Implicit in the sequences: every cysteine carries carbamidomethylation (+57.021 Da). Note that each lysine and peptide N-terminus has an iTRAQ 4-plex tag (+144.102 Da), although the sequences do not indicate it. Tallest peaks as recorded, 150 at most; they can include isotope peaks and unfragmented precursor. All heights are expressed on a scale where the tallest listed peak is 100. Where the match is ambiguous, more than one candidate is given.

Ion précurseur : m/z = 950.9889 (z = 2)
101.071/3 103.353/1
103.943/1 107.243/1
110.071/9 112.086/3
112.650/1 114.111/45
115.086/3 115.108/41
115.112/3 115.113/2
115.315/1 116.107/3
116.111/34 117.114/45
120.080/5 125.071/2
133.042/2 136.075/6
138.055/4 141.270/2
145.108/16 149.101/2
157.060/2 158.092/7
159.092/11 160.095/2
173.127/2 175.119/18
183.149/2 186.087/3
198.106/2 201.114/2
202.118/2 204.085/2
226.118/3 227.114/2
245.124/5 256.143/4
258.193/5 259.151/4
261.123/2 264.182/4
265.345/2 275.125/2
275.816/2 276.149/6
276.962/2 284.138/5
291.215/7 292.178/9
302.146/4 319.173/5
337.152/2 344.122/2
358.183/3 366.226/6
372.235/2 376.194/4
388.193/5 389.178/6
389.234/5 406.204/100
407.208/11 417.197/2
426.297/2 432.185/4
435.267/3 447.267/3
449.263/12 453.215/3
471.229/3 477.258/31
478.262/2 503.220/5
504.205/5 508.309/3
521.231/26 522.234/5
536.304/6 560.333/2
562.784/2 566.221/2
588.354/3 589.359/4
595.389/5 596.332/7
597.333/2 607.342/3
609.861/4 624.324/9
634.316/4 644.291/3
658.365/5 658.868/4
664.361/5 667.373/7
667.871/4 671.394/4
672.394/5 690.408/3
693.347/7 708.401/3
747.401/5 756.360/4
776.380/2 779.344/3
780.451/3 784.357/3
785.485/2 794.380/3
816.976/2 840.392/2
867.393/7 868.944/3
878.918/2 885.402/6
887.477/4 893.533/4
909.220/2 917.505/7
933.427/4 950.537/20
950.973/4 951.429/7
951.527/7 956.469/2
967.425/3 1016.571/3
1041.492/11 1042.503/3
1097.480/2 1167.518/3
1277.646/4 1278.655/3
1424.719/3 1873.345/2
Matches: {"FGQFCTVGILIN(deam)SGSR": "99%"}
Mods: deamidation on N12
Monoisotopic mass: 1899.9635 Da
Mass error: -0.1 ppm
Matched intensity: 63%
Bonds covered: 13 of 15
Protein's organism: Mus musculus
Ions assigned: {"101.071": "imm(Q)", "112.086": "imm(R-NH3)", "114.111": "reporter", "115.108": "reporter", "115.112": "reporter", "115.113": "reporter", "116.107": "reporter", "116.111": "reporter", "117.114": "reporter", "120.080": "imm(F)", "133.042": "imm(C(cam))", "145.108": "whole tag", "158.092": "y1-NH3", "175.119": "y1", "186.087": "int(GQ)", "245.124": "y2-NH3", "264.182": "a1", "292.178": "b1", "302.146": "y3-NH3", "319.173": "y3", "388.193": "y4-H2O", "389.178": "y4-NH3", "406.204": "y4", "407.208": "y4 M+1", "449.263": "a3", "477.258": "b3", "478.262": "b3 M+1", "503.220": "y5-H2O", "504.205": "y5-NH3", "521.231": "y5", "522.234": "y5 M+1", "596.332": "a4", "597.333": "a4 M+1", "624.324": "b4", "634.316": "y6", "747.401": "y7", "756.360": "a5", "784.357": "b5", "867.393": "b6-H2O", "885.402": "b6", "917.505": "y9", "1016.571": "y10", "1041.492": "b8", "1042.503": "b8 M+1", "1277.646": "y12", "1278.655": "y12 M+1", "1424.719": "y13"}

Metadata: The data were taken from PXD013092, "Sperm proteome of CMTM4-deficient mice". This sample is of Mus musculus origin. Experimental condition: material: sperm; itraq mix: Cmtm4 knockout and wild type. Peptides were produced with trypsin as the protease. Data were collected on Q Exactive.